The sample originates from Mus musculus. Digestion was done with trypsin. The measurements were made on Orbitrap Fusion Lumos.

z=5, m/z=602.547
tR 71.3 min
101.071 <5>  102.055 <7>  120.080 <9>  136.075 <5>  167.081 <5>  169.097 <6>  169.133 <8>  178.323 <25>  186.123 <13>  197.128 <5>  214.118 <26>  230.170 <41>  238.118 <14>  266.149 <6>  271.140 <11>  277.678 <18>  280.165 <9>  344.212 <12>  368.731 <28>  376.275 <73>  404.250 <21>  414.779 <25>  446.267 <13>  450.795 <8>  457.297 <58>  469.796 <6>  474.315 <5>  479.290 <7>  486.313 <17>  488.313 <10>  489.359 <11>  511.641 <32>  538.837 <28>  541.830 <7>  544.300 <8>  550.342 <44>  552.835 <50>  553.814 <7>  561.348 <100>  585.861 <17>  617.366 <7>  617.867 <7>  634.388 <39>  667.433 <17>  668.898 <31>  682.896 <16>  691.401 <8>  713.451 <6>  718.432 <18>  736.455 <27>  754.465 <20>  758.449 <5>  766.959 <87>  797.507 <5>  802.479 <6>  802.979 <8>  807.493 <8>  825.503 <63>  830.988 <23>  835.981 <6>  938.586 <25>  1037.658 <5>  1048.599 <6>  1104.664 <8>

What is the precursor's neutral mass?
The m/z less the proton mass (1.00728), all multiplied by 5, is 3007.699 Da.

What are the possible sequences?
  (+229.16)-NLPISALVNVGAPVS(+79.97)PAQAGLPTRK(+229.16) (firm)

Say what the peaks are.
101.071,imm Q
169.097,int(AP)
169.133,int(PV-CO)
186.123,int(VN-CO)
197.128,int(PV)
214.118,int(VN)
230.170,cleaved tag
271.140,int(NVG)
344.212,b1
376.275,y1
450.795,y6++
457.297,b2
486.313,y7++
541.830,y8-NH3++
544.300,y13+++
550.342,y8++
585.861,y9++
634.388,y10++
667.433,b4
668.898,y11-H3PO4++
713.451,y4-NH3
718.432,y12-H3PO4++
736.455,b5-H2O
754.465,b5
766.959,y13-H3PO4++
797.507,a6
802.479,y14-H3PO4++
802.979,y14-H3PO4++ 13C
807.493,b6-H2O
825.503,b6
830.988,y15-H3PO4++
938.586,b7
1037.658,b8

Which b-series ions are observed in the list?
b1, b2, b4, b5, b6, b7 and b8.

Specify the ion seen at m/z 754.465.
The peak at m/z 754.465 belongs to b5, i.e. the first 5 residues (NLPIS), charge 1+.

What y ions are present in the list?
y1, y6, y7, y8, y9, y10 and y13.

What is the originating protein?
Nascent polypeptide-associated complex subunit alpha, muscle-specific form (Naca, P70670), residues 480 to 504.